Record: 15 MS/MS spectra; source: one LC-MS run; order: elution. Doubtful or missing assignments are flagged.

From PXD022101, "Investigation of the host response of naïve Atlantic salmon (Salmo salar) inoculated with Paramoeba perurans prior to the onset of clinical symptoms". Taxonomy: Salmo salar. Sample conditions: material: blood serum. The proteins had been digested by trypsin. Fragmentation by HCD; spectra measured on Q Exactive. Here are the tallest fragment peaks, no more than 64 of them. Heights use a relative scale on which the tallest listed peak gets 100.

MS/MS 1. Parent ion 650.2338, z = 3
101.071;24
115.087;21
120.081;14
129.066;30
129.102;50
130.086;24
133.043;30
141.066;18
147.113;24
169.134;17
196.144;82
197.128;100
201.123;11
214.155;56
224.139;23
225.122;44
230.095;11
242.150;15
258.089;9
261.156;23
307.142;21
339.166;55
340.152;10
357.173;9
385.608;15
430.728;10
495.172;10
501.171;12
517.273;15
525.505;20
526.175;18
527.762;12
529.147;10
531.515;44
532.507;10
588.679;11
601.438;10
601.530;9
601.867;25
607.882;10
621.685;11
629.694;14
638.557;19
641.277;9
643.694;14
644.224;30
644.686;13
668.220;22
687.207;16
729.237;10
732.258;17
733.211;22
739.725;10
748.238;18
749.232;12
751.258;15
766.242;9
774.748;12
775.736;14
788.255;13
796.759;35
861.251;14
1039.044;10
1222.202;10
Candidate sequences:
1) QLDPC[+57.0215]SGNTDC[+57.0215]GNGQC[+57.0215]K + a calcium ion in place of two protons (+37.947 Da) (site open)	40%
Fragment ions: y1 147.113 | y2 307.142 | y12 2+ 668.220 | y13 2+ 748.238 | y14 2+ 796.759 | b2 242.150 | b3 357.173 | y1-H2O 129.102 | y1-NH3 130.086 | y13-NH3 2+ 739.725 | y14-NH3 2+ 788.255 | b2-H2O 224.139 | b2-NH3 225.122 | b3-H2O 339.166 | b3-NH3 340.152 | a1 101.071 | a2 214.155 | p-H2O 3+ 644.224 | imm C(cam) 133.043

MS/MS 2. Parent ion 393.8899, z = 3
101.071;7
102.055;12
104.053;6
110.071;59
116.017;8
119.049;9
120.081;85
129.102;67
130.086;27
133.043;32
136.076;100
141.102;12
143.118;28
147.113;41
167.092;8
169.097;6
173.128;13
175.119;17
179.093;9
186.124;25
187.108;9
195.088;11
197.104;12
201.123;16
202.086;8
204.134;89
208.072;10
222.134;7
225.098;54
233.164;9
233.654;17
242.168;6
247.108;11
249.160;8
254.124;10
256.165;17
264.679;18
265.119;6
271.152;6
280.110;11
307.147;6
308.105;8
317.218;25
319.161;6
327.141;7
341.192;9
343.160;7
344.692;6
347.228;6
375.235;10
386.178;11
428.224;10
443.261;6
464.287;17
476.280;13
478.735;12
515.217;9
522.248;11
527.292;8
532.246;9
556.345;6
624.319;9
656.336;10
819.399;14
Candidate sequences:
1) K[+57.0215]KEIC[+57.0215]FLGK	55%
2) [+57.0215]-KKEIC[+57.0215]FLGK	10%
3) KK[+57.0215]EIC[+57.0215]FLGK	5%
Localization is not certain.
Fragment ions, assuming the first: y1 147.113 | y2 204.134 | y3 317.218 | y4 464.287 | y5 624.319 | b3 443.261 | b3 2+ 222.134 | b4 556.345 | y1-H2O 129.102 | y1-NH3 130.086 | y2-H2O 186.124 | y2-NH3 187.108 | imm E 102.055 | imm F 120.081 | imm C(cam) 133.043

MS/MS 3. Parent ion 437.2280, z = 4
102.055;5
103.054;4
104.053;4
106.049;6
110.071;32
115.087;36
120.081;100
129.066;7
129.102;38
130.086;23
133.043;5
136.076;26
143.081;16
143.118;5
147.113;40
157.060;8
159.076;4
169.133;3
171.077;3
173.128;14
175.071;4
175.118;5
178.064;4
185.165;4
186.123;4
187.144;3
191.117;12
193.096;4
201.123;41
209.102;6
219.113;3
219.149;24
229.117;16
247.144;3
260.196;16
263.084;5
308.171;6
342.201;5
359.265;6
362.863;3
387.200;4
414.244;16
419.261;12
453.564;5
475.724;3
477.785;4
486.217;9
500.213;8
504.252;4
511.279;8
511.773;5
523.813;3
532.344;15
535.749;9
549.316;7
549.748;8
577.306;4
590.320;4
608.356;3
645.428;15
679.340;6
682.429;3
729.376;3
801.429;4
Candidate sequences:
1) AAFVC[+57.0215]QDHHIAHVIK	90%
Fragment ions: y1 147.113 | y2 260.196 | y3 359.265 | y8 2+ 477.785 | y11 2+ 679.340 | b2 143.081 | y1-H2O 129.102 | y1-NH3 130.086 | y10-H2O 2+ 590.320 | a2 115.087 | int AHV 308.171 | imm H 110.071 | imm F 120.081 | imm C(cam) 133.043

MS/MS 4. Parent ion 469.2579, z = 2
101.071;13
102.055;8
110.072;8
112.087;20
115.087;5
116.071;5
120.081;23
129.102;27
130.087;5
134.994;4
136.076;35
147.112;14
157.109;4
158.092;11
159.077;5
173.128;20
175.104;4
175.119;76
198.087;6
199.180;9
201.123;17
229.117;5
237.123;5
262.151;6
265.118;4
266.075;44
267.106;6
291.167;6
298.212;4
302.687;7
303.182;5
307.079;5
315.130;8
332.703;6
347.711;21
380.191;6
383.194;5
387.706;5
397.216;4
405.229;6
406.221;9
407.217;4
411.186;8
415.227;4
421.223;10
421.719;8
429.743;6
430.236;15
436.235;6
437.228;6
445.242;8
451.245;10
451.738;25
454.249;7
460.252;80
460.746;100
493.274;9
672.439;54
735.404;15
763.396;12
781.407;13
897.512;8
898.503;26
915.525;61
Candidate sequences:
1) QDALLLSR plus a sodium ion in place of a proton (+21.982 Da), site not determined	85%
Fragment ions: y1 175.119 | y2 262.151 | y6 672.439 | y7 2+ 405.229 | b2 266.075 | b7 763.396 | y1-H2O 157.109 | y1-NH3 158.092 | a1 101.071 | a7 735.404 | p-H2O 2+ 460.252 | p-NH3 2+ 460.746 | int LS-CO 173.128 | int LS 201.123 | int ALL 298.212 | imm R-NH3 112.087

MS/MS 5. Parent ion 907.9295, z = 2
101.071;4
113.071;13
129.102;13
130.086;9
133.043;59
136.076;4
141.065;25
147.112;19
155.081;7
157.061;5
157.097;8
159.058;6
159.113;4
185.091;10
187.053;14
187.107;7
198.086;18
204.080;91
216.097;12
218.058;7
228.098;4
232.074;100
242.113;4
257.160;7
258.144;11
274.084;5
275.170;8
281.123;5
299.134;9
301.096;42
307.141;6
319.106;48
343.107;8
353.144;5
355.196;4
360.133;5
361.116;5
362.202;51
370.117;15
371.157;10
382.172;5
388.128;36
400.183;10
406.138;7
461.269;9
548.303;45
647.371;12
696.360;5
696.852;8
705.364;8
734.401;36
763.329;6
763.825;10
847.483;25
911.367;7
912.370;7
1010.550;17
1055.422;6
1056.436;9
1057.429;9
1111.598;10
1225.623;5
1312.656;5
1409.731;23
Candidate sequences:
1) C[+57.0215]ASSPSNTYLSVSVSQK	75%
Fragment ions: y1 147.112 | y2 275.170 | y3 362.202 | y4 461.269 | y5 548.303 | y6 647.371 | y7 734.401 | y8 847.483 | y9 1010.550 | y10 1111.598 | y13 1409.731 | y13 2+ 705.364 | b2 232.074 | b3 319.106 | b4 406.138 | y1-H2O 129.102 | y1-NH3 130.086 | y2-H2O 257.160 | y2-NH3 258.144 | y13-H2O 2+ 696.360 | y13-NH3 2+ 696.852 | b3-H2O 301.096 | b4-H2O 388.128 | a1 133.043 | a2 204.080 | int SP-CO 157.097 | int SV-CO 159.113 | int SP 185.091 | int SV 187.107 | int NT-H2O 198.086 | int NT 216.097 | int PSN-H2O 281.123 | int PSN 299.134 | int PSNT 400.183 | imm Q 101.071 | imm Y 136.076

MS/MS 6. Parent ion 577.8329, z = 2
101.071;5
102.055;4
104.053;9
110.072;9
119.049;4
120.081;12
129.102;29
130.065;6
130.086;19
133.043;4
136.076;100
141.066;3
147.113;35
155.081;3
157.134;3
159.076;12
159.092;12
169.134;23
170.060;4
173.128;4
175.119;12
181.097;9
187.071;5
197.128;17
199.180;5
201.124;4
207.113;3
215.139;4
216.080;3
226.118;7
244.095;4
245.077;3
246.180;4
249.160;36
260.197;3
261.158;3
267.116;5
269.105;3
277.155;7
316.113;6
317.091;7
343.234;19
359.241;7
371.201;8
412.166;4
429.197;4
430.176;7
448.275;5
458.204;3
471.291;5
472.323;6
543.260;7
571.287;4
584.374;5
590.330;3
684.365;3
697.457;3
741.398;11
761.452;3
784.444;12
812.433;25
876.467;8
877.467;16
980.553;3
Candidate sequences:
1) M[+15.9949]NT[-18.0106]ILLGAPVK	85%
Fragment ions: y1 147.113 | y2 246.180 | y3 343.234 | y5 471.291 | y6 584.374 | y7 697.457 | b4 458.204 | b5 571.287 | b6 684.365 | b7 741.398 | b8 812.433 | y1-H2O 129.102 | y1-NH3 130.086 | int GAP 226.118 | imm M 104.053

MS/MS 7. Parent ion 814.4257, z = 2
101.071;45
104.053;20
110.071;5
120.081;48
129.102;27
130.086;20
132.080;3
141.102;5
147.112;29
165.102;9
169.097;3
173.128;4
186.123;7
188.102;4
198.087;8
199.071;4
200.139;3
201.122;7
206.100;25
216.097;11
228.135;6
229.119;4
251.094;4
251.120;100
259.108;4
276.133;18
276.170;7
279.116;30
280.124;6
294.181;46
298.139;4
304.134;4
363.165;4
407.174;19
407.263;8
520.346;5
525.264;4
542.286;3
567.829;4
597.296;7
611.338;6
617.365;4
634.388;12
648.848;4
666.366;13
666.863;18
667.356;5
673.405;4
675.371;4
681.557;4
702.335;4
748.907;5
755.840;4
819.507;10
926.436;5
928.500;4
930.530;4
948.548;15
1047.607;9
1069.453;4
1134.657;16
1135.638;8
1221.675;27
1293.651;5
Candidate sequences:
1) MFQSSVEK[+57.0215]NLLFK	75%
Fragment ions: y1 147.112 | y2 294.181 | y3 407.263 | y4 520.346 | y5 634.388 | y6 819.507 | y7 948.548 | y8 1047.607 | y9 1134.657 | y9 2+ 567.829 | y10 1221.675 | y10 2+ 611.338 | y11 2+ 675.371 | y12 2+ 748.907 | b2 279.116 | b3 407.174 | y1-H2O 129.102 | y1-NH3 130.086 | y2-H2O 276.170 | y5-NH3 617.365 | y7-H2O 930.530 | y11-H2O 2+ 666.366 | y11-NH3 2+ 666.863 | a2 251.120 | int QS-CO 188.102 | int QS-H2O 198.087 | int NL-CO 200.139 | int VE-CO 201.122 | int QS 216.097 | int NL 228.135 | int VE 229.119 | int FQ 276.133 | int FQS 363.165 | imm Q 101.071 | imm M 104.053 | imm F 120.081

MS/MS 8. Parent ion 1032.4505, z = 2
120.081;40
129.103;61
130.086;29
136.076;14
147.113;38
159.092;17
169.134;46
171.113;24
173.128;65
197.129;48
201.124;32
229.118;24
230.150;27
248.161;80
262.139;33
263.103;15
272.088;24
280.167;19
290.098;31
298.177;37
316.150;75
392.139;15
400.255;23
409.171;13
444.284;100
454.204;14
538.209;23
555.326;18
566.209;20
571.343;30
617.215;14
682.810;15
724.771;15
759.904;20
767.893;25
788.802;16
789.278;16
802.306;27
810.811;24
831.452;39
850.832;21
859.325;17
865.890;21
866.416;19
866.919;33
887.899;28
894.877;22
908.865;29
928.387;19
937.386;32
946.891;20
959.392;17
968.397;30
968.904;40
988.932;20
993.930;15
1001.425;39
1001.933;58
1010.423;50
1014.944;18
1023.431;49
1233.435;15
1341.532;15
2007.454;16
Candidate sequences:
1) SSDFELLC[+57.0215]QDGTTQPVTK + a calcium ion in place of two protons (+37.947 Da) (site open)	40%
Fragment ions: y1 147.113 | y2 248.161 | y4 444.284 | y8 831.452 | y15 2+ 887.899 | y17 2+ 988.932 | b3 290.098 | b5 566.209 | b10 1233.435 | y1-H2O 129.103 | y1-NH3 130.086 | y2-H2O 230.150 | b3-H2O 272.088 | int PVT-H2O 280.167 | int PVT 298.177 | imm F 120.081

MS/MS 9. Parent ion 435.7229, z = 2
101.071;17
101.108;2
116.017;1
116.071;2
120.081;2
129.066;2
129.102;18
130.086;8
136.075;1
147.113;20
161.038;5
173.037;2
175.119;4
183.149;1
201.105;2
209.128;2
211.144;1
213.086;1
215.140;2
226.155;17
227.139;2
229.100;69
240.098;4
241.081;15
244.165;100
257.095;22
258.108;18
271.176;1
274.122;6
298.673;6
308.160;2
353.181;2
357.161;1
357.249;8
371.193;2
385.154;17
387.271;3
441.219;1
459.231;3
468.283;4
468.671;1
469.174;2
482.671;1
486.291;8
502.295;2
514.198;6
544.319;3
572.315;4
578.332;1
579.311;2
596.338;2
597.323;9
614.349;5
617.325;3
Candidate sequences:
1) C[+39.9949]LQEIPK	75%
Fragment ions: y1 147.113 | y2 244.165 | y3 357.249 | y4 486.291 | y5 614.349 | b2 257.095 | b3 385.154 | b4 514.198 | y1-H2O 129.102 | y1-NH3 130.086 | y2-H2O 226.155 | y2-NH3 227.139 | y4-H2O 468.283 | y5-H2O 596.338 | y5-NH3 597.323 | y5-H2O 2+ 298.673 | a1 116.017 | a2 229.100 | a3 357.161 | int IP-CO 183.149 | int IP 211.144 | int QE-H2O 240.098 | int QE 258.108 | int LQE-H2O 353.181 | int LQE 371.193 | imm Q 101.071 | imm K 101.108

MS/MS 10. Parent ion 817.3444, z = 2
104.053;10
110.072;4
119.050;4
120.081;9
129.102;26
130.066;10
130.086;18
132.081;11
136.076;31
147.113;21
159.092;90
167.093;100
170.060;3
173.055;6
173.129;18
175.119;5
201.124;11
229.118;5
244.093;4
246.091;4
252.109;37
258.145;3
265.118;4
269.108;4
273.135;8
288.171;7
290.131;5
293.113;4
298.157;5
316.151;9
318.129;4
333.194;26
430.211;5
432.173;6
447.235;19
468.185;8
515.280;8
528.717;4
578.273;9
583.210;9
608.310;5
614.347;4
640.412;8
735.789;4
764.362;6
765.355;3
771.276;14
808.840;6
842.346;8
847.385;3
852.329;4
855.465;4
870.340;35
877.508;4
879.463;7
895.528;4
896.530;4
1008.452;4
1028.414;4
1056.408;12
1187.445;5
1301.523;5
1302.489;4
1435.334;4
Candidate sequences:
1) H[+57.0215]GTDDGMVWMNWK	65%
2) [+57.0215]-HGTDDGMVWMNWK	5%
Localization is not certain.
Fragment ions, assuming the first: y1 147.113 | y2 333.194 | y3 447.235 | y4 578.273 | y5 764.362 | b2 252.109 | b4 468.185 | b5 583.210 | b7 771.276 | b8 870.340 | b9 1056.408 | b9 2+ 528.717 | b10 1187.445 | b11 1301.523 | y1-H2O 129.102 | y1-NH3 130.086 | y3-NH3 430.211 | b8-H2O 852.329 | b12-NH3 2+ 735.789 | a1 167.093 | a8 842.346 | p-NH3 2+ 808.840 | int DG 173.055 | int MN 246.091 | int WM-CO 290.131 | int WM 318.129 | int WMN 432.173 | imm M 104.053 | imm H 110.072 | imm W 159.092

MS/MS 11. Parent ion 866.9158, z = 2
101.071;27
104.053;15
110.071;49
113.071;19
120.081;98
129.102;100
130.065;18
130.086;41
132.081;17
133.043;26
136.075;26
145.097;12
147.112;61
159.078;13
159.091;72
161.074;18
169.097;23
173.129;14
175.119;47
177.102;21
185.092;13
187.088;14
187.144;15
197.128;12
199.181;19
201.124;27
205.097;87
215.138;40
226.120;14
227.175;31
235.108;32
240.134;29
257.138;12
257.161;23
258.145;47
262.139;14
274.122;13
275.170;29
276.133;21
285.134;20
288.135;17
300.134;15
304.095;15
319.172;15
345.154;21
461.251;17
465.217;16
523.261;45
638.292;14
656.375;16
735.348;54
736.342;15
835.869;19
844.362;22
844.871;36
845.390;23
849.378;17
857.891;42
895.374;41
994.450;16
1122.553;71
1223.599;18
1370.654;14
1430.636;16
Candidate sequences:
1) FGASFTPEIQATWQK and a sodium ion in place of a proton (+21.982 Da), position not fixed by the fragments	90%
Fragment ions: y1 147.112 | y2 275.170 | y3 461.251 | y9 1122.553 | y10 1223.599 | b2 205.097 | b3 276.133 | y1-H2O 129.102 | y1-NH3 130.086 | y2-H2O 257.161 | y2-NH3 258.145 | b2-H2O 187.088 | b4-H2O 345.154 | a2 177.102 | imm Q 101.071 | imm F 120.081 | imm W 159.091

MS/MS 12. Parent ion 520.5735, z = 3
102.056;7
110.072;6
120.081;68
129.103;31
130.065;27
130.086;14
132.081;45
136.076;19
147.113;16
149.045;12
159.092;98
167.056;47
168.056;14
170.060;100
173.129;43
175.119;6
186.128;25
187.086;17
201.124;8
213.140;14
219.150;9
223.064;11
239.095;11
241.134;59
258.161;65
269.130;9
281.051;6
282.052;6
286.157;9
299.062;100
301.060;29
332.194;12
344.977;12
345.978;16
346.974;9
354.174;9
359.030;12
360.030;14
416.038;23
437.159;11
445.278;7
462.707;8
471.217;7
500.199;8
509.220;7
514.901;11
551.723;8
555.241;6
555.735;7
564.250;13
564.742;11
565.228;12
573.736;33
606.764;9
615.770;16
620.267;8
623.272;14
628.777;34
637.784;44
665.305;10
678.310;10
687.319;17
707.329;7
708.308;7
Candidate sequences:
1) WVFGETDELIGQK and a calcium ion in place of two protons (+37.947 Da), position not fixed by the fragments	90%
Fragment ions: y1 147.113 | y3 332.194 | y4 445.278 | y8 2+ 471.217 | y10 2+ 564.250 | y11 2+ 637.784 | y12 2+ 687.319 | b2 286.157 | y1-H2O 129.103 | y1-NH3 130.086 | y6-H2O 2+ 354.174 | y8-NH3 2+ 462.707 | y10-H2O 2+ 555.241 | y10-NH3 2+ 555.735 | y11-H2O 2+ 628.777 | y12-H2O 2+ 678.310 | a2 258.161 | p-NH3 3+ 514.901 | imm E 102.056 | imm F 120.081 | imm W 159.092

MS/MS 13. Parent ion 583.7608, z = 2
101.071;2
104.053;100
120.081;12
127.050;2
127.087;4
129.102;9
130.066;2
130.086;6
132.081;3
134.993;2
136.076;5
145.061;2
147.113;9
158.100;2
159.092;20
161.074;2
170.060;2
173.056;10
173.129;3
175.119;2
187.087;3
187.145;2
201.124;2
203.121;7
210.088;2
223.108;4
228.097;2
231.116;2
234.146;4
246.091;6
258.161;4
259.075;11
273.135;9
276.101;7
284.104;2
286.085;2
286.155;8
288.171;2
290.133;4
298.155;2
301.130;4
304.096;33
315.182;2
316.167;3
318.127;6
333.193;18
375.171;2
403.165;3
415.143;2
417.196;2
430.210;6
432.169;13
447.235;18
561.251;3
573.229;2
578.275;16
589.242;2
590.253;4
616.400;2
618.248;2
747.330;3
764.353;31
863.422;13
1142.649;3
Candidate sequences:
1) DGMVWMNWK	99%
Fragment ions: y1 147.113 | y2 333.193 | y3 447.235 | y4 578.275 | y5 764.353 | y6 863.422 | b2 173.056 | b3 304.096 | b4 403.165 | b5 589.242 | y1-H2O 129.102 | y1-NH3 130.086 | y2-H2O 315.182 | y2-NH3 316.167 | y3-NH3 430.210 | y4-NH3 561.251 | y5-NH3 747.330 | b3-H2O 286.085 | a2 145.061 | a3 276.101 | a4 375.171 | int MV-CO 203.121 | int MV 231.116 | int MN 246.091 | int VW-CO 258.161 | int NW-CO 273.135 | int VW 286.155 | int WM-CO 290.133 | int NW 301.130 | int WM 318.127 | int MVW 417.196 | int WMN 432.169 | int WMNW 618.248 | imm M 104.053 | imm W 159.092

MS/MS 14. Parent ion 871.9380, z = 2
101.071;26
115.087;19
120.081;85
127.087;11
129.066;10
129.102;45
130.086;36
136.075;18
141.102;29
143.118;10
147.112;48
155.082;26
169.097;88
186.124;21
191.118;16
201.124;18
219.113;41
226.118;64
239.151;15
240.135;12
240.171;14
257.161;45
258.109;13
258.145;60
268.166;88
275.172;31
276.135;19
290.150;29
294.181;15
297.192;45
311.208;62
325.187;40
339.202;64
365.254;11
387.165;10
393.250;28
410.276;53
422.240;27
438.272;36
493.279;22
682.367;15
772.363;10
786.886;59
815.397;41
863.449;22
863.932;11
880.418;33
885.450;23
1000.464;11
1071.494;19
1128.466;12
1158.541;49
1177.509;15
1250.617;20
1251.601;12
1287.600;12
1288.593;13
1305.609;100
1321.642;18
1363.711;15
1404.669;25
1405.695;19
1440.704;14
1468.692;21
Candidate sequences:
1) LGPAVFSADIQEAFQK with a sodium ion in place of a proton (+21.982 Da); the site is not settled	90%
Fragment ions: y1 147.112 | y2 275.172 | y3 422.240 | y4 493.279 | y8 1000.464 | y10 1158.541 | y11 1305.609 | y12 1404.669 | y14 2+ 786.886 | y15 2+ 815.397 | b3 268.166 | b4 339.202 | b5 438.272 | b9 880.418 | b13 1321.642 | y1-H2O 129.102 | y1-NH3 130.086 | y2-H2O 257.161 | y2-NH3 258.145 | y11-H2O 1287.600 | y11-NH3 1288.593 | a2 143.118 | a3 240.171 | a4 311.208 | a5 410.276 | int GP-CO 127.087 | int PA-CO 141.102 | int GP 155.082 | int PA 169.097 | int AF-CO 191.118 | int AF 219.113 | int GPA 226.118 | int QE 258.109 | int FQ 276.135 | int GPAV 325.187 | imm Q 101.071 | imm F 120.081

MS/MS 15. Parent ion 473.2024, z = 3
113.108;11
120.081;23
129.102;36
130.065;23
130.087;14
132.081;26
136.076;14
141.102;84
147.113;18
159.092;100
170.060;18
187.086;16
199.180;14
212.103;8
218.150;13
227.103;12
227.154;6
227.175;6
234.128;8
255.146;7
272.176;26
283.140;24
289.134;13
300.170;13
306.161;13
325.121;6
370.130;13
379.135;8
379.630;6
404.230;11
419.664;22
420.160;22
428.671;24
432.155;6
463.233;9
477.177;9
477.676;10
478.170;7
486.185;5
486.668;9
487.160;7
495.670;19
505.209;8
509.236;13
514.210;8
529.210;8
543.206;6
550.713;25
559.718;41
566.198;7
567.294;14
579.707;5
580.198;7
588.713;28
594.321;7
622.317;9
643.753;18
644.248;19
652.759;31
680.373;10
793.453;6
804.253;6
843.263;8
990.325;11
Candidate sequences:
1) LWFDVPC[+57.0215]EWK with a calcium ion in place of two protons (+37.947 Da) (unlocalised)	90%
Fragment ions: y1 147.113 | y5 2+ 379.135 | y6 2+ 428.671 | y7 2+ 486.185 | y8 2+ 559.718 | y9 2+ 652.759 | b2 300.170 | y1-H2O 129.102 | y1-NH3 130.087 | y5-H2O 2+ 370.130 | y6-H2O 2+ 419.664 | y6-NH3 2+ 420.160 | y7-H2O 2+ 477.177 | y7-NH3 2+ 477.676 | y8-H2O 2+ 550.713 | y9-H2O 2+ 643.753 | y9-NH3 2+ 644.248 | a2 272.176 | imm F 120.081 | imm W 159.092